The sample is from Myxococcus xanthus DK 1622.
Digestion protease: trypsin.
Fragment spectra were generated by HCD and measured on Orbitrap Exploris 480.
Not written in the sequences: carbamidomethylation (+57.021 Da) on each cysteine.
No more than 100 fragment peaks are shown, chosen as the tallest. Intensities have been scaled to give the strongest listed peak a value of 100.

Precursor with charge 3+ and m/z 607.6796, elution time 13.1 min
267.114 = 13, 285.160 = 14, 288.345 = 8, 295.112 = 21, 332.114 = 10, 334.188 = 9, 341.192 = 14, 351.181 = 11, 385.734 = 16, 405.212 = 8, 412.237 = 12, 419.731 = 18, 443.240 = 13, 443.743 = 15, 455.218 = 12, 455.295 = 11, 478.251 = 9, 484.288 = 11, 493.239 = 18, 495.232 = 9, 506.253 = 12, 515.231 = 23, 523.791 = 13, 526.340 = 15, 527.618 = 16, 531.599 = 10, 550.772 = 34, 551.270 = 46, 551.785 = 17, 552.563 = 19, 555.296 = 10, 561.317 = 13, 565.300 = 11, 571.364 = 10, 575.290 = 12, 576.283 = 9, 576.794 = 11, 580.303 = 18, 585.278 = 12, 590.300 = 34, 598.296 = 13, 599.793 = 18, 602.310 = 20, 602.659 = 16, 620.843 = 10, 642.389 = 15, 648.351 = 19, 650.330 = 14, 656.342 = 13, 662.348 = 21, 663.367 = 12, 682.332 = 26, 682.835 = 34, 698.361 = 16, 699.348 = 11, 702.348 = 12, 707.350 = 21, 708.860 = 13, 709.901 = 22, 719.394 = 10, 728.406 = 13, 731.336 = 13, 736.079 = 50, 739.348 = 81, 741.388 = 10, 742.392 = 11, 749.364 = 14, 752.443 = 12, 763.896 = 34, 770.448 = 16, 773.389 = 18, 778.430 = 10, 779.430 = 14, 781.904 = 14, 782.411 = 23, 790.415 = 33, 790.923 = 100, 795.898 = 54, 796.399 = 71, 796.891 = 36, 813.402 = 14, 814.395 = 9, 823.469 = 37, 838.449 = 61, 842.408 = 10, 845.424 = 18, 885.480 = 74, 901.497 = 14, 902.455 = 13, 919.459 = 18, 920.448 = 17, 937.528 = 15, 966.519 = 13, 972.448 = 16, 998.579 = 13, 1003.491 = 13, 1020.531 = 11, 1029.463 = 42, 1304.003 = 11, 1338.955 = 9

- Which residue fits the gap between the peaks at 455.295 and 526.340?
  Taking the difference yields 71.045, in agreement with alanine (A), residue mass 71.037.

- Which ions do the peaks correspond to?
  y6 (571.364), y7 (642.389), y9 (770.448), y9²⁺ (385.734), y10 (885.480), y10²⁺ (443.240), y11 (998.579), y14²⁺ (648.351), y16²⁺ (719.394), y18²⁺ (790.415), b5 (455.295), b6 (526.340), b8 (752.443), b9 (823.469), b9²⁺ (412.237), y18-NH3²⁺ (781.904), y18-NH3²⁺ isotope (782.411)

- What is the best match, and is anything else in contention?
  LKAAAAPEAIN(deam)GAAGAPAKK 99%

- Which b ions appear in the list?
  b5, b6, b8 and b9.

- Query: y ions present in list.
  y6, y7, y9, y10, y11, y14, y16 and y18.

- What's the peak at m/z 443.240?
  m/z 443.240 is labelled y10²⁺, which refers to the last 10 residues (NGAAGAPAKK), charge 2+.

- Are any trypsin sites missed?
  2, located after K2 and K19.